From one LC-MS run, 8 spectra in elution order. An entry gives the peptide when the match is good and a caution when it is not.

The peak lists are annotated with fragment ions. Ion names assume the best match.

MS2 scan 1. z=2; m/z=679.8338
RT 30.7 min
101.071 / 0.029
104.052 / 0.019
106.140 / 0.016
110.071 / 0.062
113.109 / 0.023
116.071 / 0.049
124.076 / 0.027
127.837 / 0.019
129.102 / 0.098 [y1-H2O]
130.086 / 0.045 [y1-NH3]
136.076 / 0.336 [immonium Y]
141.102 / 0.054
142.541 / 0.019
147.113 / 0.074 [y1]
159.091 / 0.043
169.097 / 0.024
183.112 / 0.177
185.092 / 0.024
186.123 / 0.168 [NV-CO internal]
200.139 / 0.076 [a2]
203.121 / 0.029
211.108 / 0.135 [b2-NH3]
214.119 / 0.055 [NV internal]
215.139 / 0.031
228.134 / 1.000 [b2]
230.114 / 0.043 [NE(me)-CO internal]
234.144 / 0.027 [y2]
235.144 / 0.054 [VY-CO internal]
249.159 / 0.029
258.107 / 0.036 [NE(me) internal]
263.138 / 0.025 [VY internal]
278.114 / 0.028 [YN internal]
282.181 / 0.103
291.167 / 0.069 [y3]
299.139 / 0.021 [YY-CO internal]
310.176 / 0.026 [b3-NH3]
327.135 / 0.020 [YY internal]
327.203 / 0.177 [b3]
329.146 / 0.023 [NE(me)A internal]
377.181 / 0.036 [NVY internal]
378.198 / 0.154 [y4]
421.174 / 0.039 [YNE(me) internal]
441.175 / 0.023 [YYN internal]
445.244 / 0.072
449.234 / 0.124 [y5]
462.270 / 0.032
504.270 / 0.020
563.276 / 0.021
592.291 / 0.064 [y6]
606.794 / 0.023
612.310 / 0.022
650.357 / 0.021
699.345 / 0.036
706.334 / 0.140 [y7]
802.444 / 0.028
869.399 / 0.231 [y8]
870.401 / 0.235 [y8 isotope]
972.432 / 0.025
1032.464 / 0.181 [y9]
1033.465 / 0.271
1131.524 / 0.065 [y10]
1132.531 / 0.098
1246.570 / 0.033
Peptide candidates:
1. INVYYNE(me)ASGSK [0.90]
Matched intensity: 72% | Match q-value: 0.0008

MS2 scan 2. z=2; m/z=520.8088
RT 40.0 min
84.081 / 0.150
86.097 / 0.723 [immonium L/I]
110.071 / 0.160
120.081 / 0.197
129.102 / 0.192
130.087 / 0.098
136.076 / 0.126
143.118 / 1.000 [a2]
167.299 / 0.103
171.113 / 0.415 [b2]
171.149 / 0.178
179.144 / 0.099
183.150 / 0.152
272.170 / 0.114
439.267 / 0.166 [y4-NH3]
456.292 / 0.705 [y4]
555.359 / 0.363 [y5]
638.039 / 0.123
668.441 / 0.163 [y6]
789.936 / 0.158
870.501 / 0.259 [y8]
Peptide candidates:
1. AVDSLVPIGR(me) [0.35]

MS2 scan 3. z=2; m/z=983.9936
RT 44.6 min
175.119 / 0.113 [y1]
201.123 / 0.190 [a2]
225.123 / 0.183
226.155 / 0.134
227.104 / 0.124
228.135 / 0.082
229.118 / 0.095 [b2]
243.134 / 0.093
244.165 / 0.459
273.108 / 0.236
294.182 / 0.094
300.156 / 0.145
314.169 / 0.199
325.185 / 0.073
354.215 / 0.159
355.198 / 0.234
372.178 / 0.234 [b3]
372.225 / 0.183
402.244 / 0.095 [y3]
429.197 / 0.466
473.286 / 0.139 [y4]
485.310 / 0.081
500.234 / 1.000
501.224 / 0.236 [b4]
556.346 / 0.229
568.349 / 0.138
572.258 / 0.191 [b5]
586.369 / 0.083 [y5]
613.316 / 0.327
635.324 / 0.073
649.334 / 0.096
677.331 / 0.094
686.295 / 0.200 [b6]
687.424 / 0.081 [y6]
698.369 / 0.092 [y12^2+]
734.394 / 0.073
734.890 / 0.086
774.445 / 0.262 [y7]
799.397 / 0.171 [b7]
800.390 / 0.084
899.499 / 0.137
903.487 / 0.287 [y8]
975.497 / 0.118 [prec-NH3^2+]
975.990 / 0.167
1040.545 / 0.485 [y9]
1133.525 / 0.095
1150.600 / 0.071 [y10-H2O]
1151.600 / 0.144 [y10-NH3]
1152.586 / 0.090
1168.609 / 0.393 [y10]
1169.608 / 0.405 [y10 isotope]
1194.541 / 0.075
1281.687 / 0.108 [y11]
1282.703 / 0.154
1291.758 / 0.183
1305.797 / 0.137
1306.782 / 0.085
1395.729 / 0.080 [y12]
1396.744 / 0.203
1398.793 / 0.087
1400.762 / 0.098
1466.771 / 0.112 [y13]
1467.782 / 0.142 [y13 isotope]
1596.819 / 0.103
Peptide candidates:
1. DLE(me)EANIQHESTLANLR [0.60]
2. D(me)LEEANIQHESTLANLR [0.30]

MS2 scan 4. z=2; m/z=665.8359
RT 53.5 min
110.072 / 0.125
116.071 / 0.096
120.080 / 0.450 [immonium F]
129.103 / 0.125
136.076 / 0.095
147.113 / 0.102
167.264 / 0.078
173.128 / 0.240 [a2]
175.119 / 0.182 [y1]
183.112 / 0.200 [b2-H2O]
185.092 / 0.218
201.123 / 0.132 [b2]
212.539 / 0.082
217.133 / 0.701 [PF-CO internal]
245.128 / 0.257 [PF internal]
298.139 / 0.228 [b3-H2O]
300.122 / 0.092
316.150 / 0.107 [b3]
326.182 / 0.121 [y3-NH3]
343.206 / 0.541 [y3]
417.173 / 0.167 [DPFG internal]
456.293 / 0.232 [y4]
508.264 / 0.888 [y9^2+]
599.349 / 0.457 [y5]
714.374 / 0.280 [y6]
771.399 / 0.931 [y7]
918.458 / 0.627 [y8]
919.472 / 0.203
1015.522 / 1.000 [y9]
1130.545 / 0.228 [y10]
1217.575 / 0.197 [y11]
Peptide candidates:
1. LSDPFGDE(me)LPAR [0.90]
Matched intensity: 87% | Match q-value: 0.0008 | Organism: Diaphorina citri

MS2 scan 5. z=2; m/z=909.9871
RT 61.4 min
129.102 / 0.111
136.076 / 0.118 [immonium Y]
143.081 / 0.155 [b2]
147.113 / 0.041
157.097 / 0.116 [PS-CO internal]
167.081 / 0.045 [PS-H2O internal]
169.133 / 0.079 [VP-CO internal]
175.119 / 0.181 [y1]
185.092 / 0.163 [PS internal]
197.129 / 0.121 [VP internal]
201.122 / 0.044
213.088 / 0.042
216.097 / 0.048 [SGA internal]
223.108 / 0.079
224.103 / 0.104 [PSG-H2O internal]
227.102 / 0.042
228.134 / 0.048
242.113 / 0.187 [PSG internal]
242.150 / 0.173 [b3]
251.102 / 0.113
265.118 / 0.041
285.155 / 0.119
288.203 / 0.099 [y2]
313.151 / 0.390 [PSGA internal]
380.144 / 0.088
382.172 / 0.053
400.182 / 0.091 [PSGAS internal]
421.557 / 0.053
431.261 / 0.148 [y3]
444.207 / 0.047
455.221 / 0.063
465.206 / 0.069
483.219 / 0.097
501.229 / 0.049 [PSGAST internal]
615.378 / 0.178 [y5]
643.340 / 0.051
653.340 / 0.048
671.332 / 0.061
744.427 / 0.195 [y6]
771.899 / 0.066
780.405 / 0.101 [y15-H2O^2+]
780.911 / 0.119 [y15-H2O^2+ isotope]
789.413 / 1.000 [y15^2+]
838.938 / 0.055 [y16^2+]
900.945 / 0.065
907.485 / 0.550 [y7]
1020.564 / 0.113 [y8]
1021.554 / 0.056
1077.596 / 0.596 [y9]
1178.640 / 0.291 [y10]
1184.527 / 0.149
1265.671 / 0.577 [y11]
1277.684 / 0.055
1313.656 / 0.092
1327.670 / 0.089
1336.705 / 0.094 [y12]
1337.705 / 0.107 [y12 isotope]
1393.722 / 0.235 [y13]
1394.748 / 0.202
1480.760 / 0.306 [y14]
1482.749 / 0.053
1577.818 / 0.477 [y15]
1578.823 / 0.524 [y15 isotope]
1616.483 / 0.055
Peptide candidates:
1. AAVPSGASTGIYEALE(me)LR [0.90]
Matched intensity: 78% | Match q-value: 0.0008

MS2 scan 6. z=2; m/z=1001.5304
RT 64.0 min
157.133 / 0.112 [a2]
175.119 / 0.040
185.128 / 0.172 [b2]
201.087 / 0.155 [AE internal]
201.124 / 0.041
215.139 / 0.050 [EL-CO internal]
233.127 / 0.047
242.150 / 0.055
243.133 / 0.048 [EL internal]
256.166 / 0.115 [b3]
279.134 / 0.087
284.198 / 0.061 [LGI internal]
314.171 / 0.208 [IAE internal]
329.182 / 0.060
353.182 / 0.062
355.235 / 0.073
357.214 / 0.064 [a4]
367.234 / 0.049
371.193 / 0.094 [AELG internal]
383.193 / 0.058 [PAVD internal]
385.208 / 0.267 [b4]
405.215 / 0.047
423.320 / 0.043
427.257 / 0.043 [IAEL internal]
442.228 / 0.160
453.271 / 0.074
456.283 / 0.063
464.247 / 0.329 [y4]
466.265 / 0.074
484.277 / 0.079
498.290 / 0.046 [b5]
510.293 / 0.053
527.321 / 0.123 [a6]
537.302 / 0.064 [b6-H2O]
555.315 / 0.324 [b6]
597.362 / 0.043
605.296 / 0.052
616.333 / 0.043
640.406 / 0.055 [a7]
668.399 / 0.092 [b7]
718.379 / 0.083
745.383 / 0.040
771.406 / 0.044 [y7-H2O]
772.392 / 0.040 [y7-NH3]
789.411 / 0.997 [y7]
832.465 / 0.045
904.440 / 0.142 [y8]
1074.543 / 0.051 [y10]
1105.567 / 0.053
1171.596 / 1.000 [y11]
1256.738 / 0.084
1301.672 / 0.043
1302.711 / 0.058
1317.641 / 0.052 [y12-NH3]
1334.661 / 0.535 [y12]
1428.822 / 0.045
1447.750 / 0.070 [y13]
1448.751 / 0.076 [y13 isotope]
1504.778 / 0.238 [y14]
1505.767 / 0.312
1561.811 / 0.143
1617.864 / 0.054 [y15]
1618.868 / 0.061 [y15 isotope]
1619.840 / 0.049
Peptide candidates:
1. AIAELGIYPAVDPLDSTSR(me) [0.65]
2. AIAELGIYPAVDPLD(me)STSR [0.15]

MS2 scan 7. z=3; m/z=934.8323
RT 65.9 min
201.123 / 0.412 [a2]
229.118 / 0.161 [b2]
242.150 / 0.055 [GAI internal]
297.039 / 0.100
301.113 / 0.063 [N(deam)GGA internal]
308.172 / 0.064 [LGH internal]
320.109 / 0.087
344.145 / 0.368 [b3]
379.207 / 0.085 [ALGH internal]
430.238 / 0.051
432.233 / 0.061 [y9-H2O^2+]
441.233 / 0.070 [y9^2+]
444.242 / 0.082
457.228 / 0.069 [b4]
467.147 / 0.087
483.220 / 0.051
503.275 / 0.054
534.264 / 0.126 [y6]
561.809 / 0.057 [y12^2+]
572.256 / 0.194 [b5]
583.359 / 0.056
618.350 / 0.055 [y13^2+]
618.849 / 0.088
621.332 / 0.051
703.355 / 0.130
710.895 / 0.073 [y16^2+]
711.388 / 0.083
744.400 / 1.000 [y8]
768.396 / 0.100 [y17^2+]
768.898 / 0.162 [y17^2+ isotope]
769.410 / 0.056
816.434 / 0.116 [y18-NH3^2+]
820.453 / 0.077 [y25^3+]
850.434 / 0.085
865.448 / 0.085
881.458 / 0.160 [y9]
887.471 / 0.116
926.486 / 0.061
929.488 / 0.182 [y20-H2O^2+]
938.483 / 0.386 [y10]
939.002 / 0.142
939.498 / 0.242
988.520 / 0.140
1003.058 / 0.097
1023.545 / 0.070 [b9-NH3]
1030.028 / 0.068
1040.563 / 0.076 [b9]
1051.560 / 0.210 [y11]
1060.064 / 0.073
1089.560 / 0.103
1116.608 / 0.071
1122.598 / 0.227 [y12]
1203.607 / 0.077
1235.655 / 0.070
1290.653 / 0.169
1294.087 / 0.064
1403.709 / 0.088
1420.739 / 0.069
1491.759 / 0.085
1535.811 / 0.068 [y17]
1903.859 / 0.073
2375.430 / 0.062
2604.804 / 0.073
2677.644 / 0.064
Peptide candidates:
1. DLDLDINKLNLN(deam)GGAIALGHPLGASGSR [0.90]
Matched intensity: 60% | Organism: Diaphorina citri

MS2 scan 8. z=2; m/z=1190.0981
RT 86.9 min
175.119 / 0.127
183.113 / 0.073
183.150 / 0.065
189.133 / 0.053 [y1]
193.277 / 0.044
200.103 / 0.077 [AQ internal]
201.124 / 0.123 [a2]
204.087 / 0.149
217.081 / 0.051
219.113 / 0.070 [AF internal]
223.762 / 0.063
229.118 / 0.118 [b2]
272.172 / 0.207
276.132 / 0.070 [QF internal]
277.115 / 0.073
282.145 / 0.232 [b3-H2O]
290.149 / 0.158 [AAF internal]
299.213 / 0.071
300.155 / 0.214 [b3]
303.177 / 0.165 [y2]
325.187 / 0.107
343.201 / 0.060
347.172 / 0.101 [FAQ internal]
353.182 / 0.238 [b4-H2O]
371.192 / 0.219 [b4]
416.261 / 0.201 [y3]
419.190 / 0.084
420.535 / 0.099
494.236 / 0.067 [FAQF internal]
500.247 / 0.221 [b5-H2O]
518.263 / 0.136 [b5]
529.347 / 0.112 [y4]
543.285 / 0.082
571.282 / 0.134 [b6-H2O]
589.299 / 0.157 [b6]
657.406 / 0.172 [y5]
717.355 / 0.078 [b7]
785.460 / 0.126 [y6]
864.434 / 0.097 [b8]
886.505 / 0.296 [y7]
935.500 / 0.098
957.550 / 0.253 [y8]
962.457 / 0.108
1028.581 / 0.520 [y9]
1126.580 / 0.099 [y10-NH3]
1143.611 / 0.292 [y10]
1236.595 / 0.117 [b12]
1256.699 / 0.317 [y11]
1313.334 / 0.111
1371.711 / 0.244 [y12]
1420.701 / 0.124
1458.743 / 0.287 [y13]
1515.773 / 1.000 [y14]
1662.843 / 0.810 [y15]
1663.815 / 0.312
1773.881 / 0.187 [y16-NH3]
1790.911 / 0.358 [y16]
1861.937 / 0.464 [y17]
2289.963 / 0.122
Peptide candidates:
1. EVAAFAQFGSDLDAATQQLLNR(me) [0.85]
Matched intensity: 79% | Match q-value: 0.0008 | Organism: Diaphorina citri

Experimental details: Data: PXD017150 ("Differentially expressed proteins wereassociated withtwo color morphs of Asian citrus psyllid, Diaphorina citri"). In terms of species, the sample is from Diaphorina citri. Proteolysis was carried out with trypsin. The measurements were made on Q Exactive.